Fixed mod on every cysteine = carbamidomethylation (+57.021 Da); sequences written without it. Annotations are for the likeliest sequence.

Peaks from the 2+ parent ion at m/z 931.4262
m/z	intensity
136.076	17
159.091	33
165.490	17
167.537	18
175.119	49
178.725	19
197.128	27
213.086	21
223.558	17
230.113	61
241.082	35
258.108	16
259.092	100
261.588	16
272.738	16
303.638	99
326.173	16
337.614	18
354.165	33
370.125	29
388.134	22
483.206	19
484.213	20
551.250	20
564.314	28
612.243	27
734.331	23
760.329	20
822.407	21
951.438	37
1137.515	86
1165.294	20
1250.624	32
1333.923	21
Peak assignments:
| m/z | ion |
|---|---|
| 159.091 | W immonium |
| 175.119 | y1 |
| 197.128 | a2 |
| 326.173 | a3 |
| 354.165 | b3 |
| 370.125 | int. EEE-H2O |
| 388.134 | int. EEE |
| 483.206 | b4 |
| 564.314 | y4 |
| 612.243 | b5 |
| 822.407 | y6 |
| 951.438 | y7 |
| 1137.515 | y8 |
| 1250.624 | y9 |
ID: [-17.0265]-QIEEELWEEEFIER - 0.99
Elemental formula: C84H120N18O30; Calculated monoisotopic mass: 1860.8418 Da; Explained intensity: 44%; Bonds covered: 8 of 13; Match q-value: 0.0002; From protein: Polyadenylate-binding protein-interacting protein 2 (PAIP2, Q9BPZ3); Taxon: Homo sapiens; Precursor neutral mass: 1860.838 Da

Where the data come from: Organisms in this study: Caenorhabditis elegans and Homo sapiens. Proteins were proteolysed with trypsin. Run on Q Exactive HF, fragmented with HCD.